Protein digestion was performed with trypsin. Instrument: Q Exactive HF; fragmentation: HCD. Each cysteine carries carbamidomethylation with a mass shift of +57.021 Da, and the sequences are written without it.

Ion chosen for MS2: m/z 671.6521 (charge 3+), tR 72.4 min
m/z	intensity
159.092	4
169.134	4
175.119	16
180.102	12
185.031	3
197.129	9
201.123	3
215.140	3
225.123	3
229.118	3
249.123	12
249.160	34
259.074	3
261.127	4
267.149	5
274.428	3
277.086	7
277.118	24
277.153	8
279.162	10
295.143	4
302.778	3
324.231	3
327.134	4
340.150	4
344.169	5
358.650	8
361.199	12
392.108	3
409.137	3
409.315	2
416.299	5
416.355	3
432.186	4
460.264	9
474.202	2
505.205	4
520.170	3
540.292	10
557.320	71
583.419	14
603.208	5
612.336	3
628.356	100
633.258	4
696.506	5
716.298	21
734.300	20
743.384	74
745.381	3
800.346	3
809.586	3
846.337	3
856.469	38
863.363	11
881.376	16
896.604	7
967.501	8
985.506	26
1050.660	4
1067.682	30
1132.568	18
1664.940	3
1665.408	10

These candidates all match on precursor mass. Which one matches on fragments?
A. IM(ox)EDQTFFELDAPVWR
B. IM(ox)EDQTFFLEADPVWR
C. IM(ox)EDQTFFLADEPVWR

A
Matches among the b and y ions: 15 for A, 13 for B and 12 for C.

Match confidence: near certain, 99%
Annotation: 159.092 = imm. W, 175.119 = y(1), 197.129 = b(2)-CH4SO, 201.123 = internal LD-CO, 229.118 = internal LD, 249.123 = internal TF, 259.074 = internal M(ox)E-H2O, 261.127 = b(2), 267.149 = internal FF-CO, 277.086 = internal M(ox)E, 277.118 = internal FE, 279.162 = y(4)++, 295.143 = internal FF, 344.169 = y(2)-NH3, 361.199 = y(2), 460.264 = y(3), 505.205 = b(4), 520.170 = internal M(ox)EDQ, 540.292 = y(4)-NH3, 557.320 = y(4), 628.356 = y(5), 633.258 = b(5), 716.298 = b(6)-H2O, 734.300 = b(6), 743.384 = y(6), 856.469 = y(7), 863.363 = b(7)-H2O, 881.376 = b(7), 967.501 = y(8)-H2O, 985.506 = y(8), 1132.568 = y(9)
Likely co-fragmented peptide: YIGNSILPLLIK/2 at m/z 672.42, with 277.153 = b(2), 583.419 = y(5), 696.506 = y(6), 809.586 = y(7), 1067.682 = y(10)